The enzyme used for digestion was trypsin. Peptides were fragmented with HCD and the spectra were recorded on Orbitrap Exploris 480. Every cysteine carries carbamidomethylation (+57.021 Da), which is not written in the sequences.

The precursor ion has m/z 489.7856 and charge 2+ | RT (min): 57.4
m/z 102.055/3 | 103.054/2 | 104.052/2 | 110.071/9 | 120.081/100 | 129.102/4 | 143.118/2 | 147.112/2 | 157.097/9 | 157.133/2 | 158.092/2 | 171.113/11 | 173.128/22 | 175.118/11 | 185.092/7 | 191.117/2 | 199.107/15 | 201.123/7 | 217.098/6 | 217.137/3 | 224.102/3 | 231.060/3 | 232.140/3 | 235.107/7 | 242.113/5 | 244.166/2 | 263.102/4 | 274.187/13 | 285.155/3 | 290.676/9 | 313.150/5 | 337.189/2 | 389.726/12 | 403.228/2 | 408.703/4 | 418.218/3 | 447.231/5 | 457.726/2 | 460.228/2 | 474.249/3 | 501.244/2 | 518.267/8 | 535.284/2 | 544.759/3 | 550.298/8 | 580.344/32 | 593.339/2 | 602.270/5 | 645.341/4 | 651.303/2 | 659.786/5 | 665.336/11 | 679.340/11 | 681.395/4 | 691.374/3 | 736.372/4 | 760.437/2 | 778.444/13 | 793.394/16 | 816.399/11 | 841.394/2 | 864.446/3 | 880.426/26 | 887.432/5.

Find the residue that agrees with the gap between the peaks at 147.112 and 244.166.
A residue mass of 97.053, that of proline (P), matches the observed gap of 97.054.

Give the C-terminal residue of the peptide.
That is lysine (K).

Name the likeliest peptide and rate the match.
SLPTPPAAPK
ID confidence: confident
Lower-ranked matches: -

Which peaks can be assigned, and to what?
147.112: y(1); 244.166: y(2); 580.344: y(6); 290.676: y(6)++; 681.395: y(7); 778.444: y(8); 389.726: y(8)++; 201.123: b(2); 129.102: y(1)-H2O; 760.437: y(8)-H2O; 173.128: a(2); 337.189: int. PPAA; 535.284: int. PTPPAA
Probable second peptide in the scan: FDDSNAHEFEVR (3+), giving 175.118: y(1); 263.102: b(2); 274.187: y(2); 403.228: y(3); 550.298: y(4); 679.340: y(5); 816.399: y(6); 887.432: y(7)